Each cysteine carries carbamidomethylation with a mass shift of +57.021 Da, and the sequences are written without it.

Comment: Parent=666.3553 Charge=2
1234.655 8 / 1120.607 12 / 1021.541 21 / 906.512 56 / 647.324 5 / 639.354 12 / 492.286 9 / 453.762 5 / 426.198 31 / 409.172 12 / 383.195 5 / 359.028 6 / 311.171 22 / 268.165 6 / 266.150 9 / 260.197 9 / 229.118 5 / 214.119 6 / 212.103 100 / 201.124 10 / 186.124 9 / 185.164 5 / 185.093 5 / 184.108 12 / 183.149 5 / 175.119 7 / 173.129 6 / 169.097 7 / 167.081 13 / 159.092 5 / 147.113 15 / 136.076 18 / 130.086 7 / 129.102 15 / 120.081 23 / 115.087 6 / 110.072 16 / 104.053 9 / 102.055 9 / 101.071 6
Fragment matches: 104.05 (immonium M); 120.08 (immonium F); 129.10 (y1-H2O); 130.09 (y1-NH3); 147.11 (y1); 169.10 (int PA); 184.11 (a2); 186.12 (int NV-CO); 212.10 (b2); 214.12 (int NV); 260.20 (y2); 268.17 (int PAV); 311.17 (b3); 383.20 (int VDPA); 409.17 (b4-NH3); 426.20 (b4); 453.76 (y8^2); 492.29 (y4); 639.35 (y5); 647.32 (int PAVFTM); 906.51 (y8); 1021.54 (y9); 1120.61 (y10); 1234.66 (y11)
Peptide candidates:
1. PNVDPAVFTMLK - very high, 99%
PTMs: none; Theoretical neutral mass: 1330.6955 Da; Protein: Uncharacterized protein (GL50803_0017249, A8BAF5); Organism: Giardia intestinalis; Measured neutral mass: 1330.696 Da

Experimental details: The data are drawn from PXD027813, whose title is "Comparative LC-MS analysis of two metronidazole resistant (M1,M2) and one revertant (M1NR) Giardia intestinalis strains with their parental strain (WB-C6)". The sample comes from Giardia lamblia ATCC 50803. Sample conditions: material: trophozoite cells; medium: TYI-S-33; strain: WB-C6; genotype: parental, metronidazole sensitive. Protease used: trypsin. Instrument = Q Exactive Plus; fragmentation = HCD.